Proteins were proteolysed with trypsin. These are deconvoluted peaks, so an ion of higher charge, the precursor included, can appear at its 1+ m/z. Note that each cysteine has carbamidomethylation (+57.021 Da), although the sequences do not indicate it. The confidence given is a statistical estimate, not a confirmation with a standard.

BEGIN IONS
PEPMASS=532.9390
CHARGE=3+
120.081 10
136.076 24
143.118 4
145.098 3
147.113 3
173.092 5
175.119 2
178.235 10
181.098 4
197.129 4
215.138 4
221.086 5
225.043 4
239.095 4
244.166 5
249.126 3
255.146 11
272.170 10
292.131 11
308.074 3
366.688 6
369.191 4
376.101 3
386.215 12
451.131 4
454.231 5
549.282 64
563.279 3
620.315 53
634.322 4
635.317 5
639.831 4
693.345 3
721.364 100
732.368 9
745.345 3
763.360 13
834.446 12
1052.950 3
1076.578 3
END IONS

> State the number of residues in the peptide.
14 residues long.

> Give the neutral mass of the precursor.
Applying (m/z − 1.00728) × 3 yields 1595.795 Da.

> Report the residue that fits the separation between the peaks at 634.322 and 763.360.
The gap equals 129.038 and corresponds to glutamate (E), which has a residue mass of 129.043.

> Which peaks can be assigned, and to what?
y1 +R 175.119
y2 +P 272.170
y3 +N 386.215
y4 +Y 549.282
y5 +A 620.315
y6 +T 721.364
y7 +I 834.446
b2 +YQ 292.131
b5 +SAL 563.279
b6 +A 634.322
b7 +E 763.360
y2-NH3 255.146
y3-NH3 369.191
b7-H2O 745.345
TA-CO internal 145.098
TA internal 173.092
IT-H2O internal 197.129
IT internal 215.138
immonium Y 136.076

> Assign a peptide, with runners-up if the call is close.
YQSALAEITAYNPR, 99%

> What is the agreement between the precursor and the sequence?
Calculation gives m/z 532.9387, hence an error of +0.5 ppm.

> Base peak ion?
m/z 721.364 is labelled y6, which refers to the last 6 residues (TAYNPR), charge 1+.

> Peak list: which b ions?
b2, b5, b6 and b7.

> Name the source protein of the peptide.
Protein kinase C and casein kinase substrate in neurons protein 1 isoform X1 (LOC118270919, A0A9R0DRU4, Spodoptera frugiperda), residues 248 to 261 (other genes whose proteins hold it: 2).